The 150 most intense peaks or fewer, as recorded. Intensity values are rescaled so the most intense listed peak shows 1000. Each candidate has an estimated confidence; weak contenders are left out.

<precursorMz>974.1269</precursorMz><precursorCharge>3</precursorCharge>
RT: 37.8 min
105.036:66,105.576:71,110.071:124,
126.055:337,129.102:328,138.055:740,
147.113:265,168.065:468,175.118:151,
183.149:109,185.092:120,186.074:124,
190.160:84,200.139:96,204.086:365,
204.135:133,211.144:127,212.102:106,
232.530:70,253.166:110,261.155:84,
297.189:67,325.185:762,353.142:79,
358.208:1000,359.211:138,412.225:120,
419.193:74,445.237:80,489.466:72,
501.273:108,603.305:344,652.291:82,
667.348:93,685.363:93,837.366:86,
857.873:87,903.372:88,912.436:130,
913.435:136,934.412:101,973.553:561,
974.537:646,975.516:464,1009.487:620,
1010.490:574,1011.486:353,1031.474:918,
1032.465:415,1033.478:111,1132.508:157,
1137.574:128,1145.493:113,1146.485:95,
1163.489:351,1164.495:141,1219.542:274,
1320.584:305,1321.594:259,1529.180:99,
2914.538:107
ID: IRGSSPSSC[Carbamidomethyl]GSSPLNITSTPPPDASSPGGK + a sodium ion in place of a proton (+21.982 Da) (site open)
Reliability: 90%
Measured neutral mass: 2919.359 Da
Peak assignments: 129.10 -> y1-18, 147.11 -> y1, 183.15 -> int(PL-28), 185.09 -> int(SP), 204.14 -> y2, 211.14 -> int(PL), 212.10 -> int(PGG), 253.17 -> b2-17, 261.16 -> y3, 325.19 -> int(PLN), 358.21 -> y4, 359.21 -> y4 isotope, 419.19 -> y9^2, 445.24 -> y5, 501.27 -> b5, 603.31 -> y7, 652.29 -> y14-17^2, 667.35 -> b7-18, 685.36 -> b7, 837.37 -> y9, 934.41 -> y10, 1031.47 -> y11, 1132.51 -> y12, 1145.49 -> b12-18, 1163.49 -> b12, 1164.50 -> b12 isotope, 1219.54 -> y13, 1320.58 -> y14, 1321.59 -> y14 isotope

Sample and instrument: Origin (species): Homo sapiens. Protease: trypsin. The instrument was Q Exactive, and the fragmentation method was HCD.